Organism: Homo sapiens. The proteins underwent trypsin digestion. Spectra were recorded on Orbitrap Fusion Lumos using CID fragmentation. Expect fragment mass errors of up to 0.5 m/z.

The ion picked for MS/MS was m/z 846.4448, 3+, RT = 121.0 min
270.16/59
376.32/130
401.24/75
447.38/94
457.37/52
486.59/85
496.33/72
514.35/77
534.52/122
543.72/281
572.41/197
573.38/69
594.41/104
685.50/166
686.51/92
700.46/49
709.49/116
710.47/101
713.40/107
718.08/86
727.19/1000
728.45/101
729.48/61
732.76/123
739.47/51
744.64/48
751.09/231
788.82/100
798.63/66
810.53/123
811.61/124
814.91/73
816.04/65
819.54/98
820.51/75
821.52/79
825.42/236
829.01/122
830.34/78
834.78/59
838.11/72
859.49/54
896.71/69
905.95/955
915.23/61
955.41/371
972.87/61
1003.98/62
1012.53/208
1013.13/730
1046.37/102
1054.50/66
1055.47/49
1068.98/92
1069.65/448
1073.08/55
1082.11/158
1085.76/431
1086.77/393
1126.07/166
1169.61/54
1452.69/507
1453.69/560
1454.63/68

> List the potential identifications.
- SSILLDVK[TMT6plex]PWDDETDM[Oxidation]AK[TMT6plex] (prob. 99%)

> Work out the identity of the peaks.
727.19: y10(2+)
905.95: y11(2+) or b14-H2O(2+)
1453.69: y10 iso1
1452.69: y10
1085.76: b8
955.41: y12(2+)
543.72: b8(2+)
751.09: y15(3+)
1012.53: y13(2+)
1126.07: y15(2+)
376.32: y1
810.53: y5
709.49: y4
713.40: y14(3+)
594.41: y3
1046.37: b16(2+)
728.45: b7
788.82: y16(3+)
447.38: y2
1068.98: y14(2+)
718.08: y10-H2O(2+)
514.35: b5
401.24: b4
496.33: b5-H2O
896.71: y11-H2O(2+)
1054.50: y7
915.23: b14(2+)
729.48: b7 iso1
270.16: b3-H2O
1169.61: y8
700.46: a7
1055.47: y7 iso1

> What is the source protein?
Elongation factor 1-beta (EEF1B2, P24534), residues 140 to 157.

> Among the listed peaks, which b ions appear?
b4, b5, b7, b8, b14 and b16.

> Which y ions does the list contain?
y1, y2, y3, y4, y5, y7, y8, y10, y12, y13, y14, y15 and y16.